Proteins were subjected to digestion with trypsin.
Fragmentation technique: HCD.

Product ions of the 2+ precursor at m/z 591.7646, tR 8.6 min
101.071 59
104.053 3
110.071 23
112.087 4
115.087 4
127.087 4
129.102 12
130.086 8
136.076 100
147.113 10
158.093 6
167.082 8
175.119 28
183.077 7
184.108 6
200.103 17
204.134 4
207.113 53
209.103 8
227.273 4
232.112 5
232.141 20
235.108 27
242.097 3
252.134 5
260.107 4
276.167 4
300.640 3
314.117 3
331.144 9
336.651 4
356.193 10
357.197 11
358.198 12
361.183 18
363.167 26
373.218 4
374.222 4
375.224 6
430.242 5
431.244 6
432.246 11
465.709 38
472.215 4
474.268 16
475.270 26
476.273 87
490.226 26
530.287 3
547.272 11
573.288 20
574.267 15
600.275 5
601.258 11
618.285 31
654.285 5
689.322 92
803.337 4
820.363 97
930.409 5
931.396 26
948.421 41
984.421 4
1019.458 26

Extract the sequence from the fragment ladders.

Precursor m/z 591.7646 at 2+ works out to 1181.515 Da neutral mass.

y series, C-terminal end first, starting from the mass of water plus a proton (19.018):
y1 175.119: +156.101 = R
y2 232.141: +57.022 = G
y3 361.183: +129.042 = E
y4 490.226: +129.043 = E
y5 618.285: +128.059 = Q
y6 689.322: +71.037 = A
y7 820.363: +131.041 = M
y8 948.421: +128.058 = Q
y9 1019.458: +71.037 = A
Gap from the last y ion to MH+: 163.06 = Y

b ions: N-terminus first, starting mass one proton (1.007):
b2 235.108: +234.101 = a mass that would fit A + Y, or F + S, or H + P
b3 363.167: +128.059 = Q

YAQMAQEEGR matches; calculated mass 1181.514 Da.

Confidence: confident
Ion assignments: Imm-Q (101.071), Imm-M (104.053), Imm-R-NH3 (112.087), Imm-Y (136.076), y1-NH3+ (158.093), y1+ (175.119), internal-AQ (200.103), a2+ (207.113), internal-QM-CO (232.112), y2+ (232.141), b2+ (235.108), internal-QM (260.107), y5-H2O++ (300.640), internal-AQM (331.144), y6-NH3++ (336.651), y3+ (361.183), b3+ (363.167), y8-H2O++ (465.709), y4-H2O+ (472.215), y4+ (490.226), y5-H2O+ (600.275), y5-NH3+ (601.258), y5+ (618.285), y6+ (689.322), y7-NH3+ (803.337), y7+ (820.363), y8-H2O+ (930.409), y8-NH3+ (931.396), y8+ (948.421), y9+ (1019.458)